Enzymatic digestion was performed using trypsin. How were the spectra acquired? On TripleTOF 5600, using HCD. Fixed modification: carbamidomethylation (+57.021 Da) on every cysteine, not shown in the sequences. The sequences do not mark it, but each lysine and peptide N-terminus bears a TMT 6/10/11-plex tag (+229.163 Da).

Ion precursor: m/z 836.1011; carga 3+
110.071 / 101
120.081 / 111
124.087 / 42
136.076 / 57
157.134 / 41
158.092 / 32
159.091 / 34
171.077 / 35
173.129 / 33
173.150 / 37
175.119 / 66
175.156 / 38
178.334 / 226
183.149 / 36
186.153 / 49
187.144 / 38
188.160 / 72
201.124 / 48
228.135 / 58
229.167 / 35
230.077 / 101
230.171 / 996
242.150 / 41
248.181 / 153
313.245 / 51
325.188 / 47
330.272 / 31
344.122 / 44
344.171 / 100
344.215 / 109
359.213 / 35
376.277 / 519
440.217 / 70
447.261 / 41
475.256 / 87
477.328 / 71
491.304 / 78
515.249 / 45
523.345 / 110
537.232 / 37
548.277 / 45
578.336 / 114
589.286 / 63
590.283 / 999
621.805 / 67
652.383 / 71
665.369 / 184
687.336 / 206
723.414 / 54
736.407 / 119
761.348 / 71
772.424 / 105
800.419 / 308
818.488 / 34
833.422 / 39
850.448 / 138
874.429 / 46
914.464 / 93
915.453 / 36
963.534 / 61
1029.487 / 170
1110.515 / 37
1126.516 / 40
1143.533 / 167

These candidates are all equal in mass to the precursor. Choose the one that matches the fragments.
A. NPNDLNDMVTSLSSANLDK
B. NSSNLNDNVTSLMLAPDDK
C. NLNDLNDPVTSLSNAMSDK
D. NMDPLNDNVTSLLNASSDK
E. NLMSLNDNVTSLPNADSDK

The peptide is NMDPLNDNVTSLLNASSDK (D).

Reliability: near certain
Fragment matches:
590.283,b3
230.171,intact tag
376.277,y1
800.419,b5
687.336,b4
665.369,y4
1029.487,b7
1143.533,b8
850.448,y6
736.407,y5
578.336,y3
344.215,b1
772.424,a5
230.077,int(ND)
914.464,b6
475.256,b2
491.304,y2
440.217,int(DPLN)
963.534,y7
228.135,int(LN)
201.124,int(VT)
325.188,int(PLN)
344.122,int(NDN)
447.261,a2
1126.516,b8-NH3
833.422,y6-NH3
173.129,int(VT-CO)